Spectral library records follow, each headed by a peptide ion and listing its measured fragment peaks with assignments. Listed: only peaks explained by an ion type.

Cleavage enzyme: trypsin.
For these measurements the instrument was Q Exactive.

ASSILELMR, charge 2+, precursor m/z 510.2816
Peak: 661.368, Intensity: 1.00 = y5+
Peak: 548.288, Intensity: 0.51 = y4+
Peak: 861.493, Intensity: 0.38 = y7+
Peak: 774.451, Intensity: 0.28 = y6+
Peak: 173.128, Intensity: 0.22 = internal SI-CO
Peak: 175.119, Intensity: 0.22 = y1+
Peak: 419.245, Intensity: 0.22 = y3+
Peak: 228.098, Intensity: 0.21 = b3-H2O+
Peak: 131.082, Intensity: 0.17 = a2+
Peak: 104.053, Intensity: 0.16 = Imm-M
Peak: 201.123, Intensity: 0.09 = internal SI
Peak: 159.076, Intensity: 0.09 = b2+
Peak: 844.468, Intensity: 0.08 = y7-NH3+
Peak: 243.135, Intensity: 0.07 = internal LE
Peak: 341.182, Intensity: 0.05 = b4-H2O+
Probability correct: 99%

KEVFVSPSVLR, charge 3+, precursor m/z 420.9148
Peak: 571.356, Intensity: 1.00 = y5+
Peak: 474.303, Intensity: 0.71 = y4+
Peak: 120.081, Intensity: 0.42 = Imm-F
Peak: 504.280, Intensity: 0.40 = b4+
Peak: 175.119, Intensity: 0.39 = y1+
Peak: 286.182, Intensity: 0.39 = y5++
Peak: 603.348, Intensity: 0.28 = b5+
Peak: 387.271, Intensity: 0.18 = y3+
Peak: 658.387, Intensity: 0.17 = y6+
Peak: 357.213, Intensity: 0.15 = b3+
Peak: 258.144, Intensity: 0.14 = b2+
Peak: 553.343, Intensity: 0.12 = y5-H2O+
Peak: 157.097, Intensity: 0.11 = internal SP-CO
Peak: 185.092, Intensity: 0.10 = internal SP
Peak: 271.177, Intensity: 0.10 = y2-NH3+
Peak: 554.333, Intensity: 0.08 = y5-NH3+
Peak: 288.202, Intensity: 0.08 = y2+
Probability correct: 99%

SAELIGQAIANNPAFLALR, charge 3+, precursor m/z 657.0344
Peak: 787.483, Intensity: 1.00 = y7+
Peak: 288.119, Intensity: 0.76 = b3+
Peak: 159.076, Intensity: 0.54 = b2+
Peak: 619.393, Intensity: 0.51 = y5+
Peak: 401.201, Intensity: 0.36 = b4+
Peak: 1086.605, Intensity: 0.34 = y10+
Peak: 131.082, Intensity: 0.30 = a2+
Peak: 1015.565, Intensity: 0.25 = y9+
Peak: 257.125, Intensity: 0.23 = internal GQA
Peak: 690.429, Intensity: 0.20 = y6+
Peak: 472.325, Intensity: 0.20 = y4+
Peak: 186.088, Intensity: 0.17 = internal GQ
Peak: 359.241, Intensity: 0.17 = y3+
Peak: 901.526, Intensity: 0.17 = y8+
Peak: 175.119, Intensity: 0.15 = y1+
Peak: 370.208, Intensity: 0.14 = internal IGQA
Peak: 299.172, Intensity: 0.13 = internal IGQ
Peak: 514.286, Intensity: 0.11 = b5+
Peak: 243.134, Intensity: 0.08 = internal EL
Peak: 373.207, Intensity: 0.05 = a4+
Peak: 394.246, Intensity: 0.05 = y7++
Peak: 314.170, Intensity: 0.05 = internal AEL
Peak: 102.055, Intensity: 0.05 = Imm-E
Peak: 141.102, Intensity: 0.05 = internal PA-CO
Peak: 270.108, Intensity: 0.04 = b3-H2O+
Peak: 1069.580, Intensity: 0.04 = y10-NH3+
Peak: 169.097, Intensity: 0.04 = internal PA
Peak: 185.129, Intensity: 0.04 = internal AI
Probability correct: 99%

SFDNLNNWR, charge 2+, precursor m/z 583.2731
Peak: 207.113, Intensity: 1.00 = a2+
Peak: 931.435, Intensity: 0.52 = y7+
Peak: 120.081, Intensity: 0.37 = Imm-F
Peak: 589.284, Intensity: 0.36 = y4+
Peak: 816.403, Intensity: 0.25 = y6+
Peak: 175.119, Intensity: 0.21 = y1+
Peak: 702.367, Intensity: 0.16 = y5+
Peak: 235.108, Intensity: 0.15 = b2+
Peak: 914.413, Intensity: 0.12 = y7-NH3+
Peak: 475.240, Intensity: 0.07 = y3+
Peak: 361.198, Intensity: 0.05 = y2+
Peak: 350.132, Intensity: 0.05 = b3+
Probability correct: 99%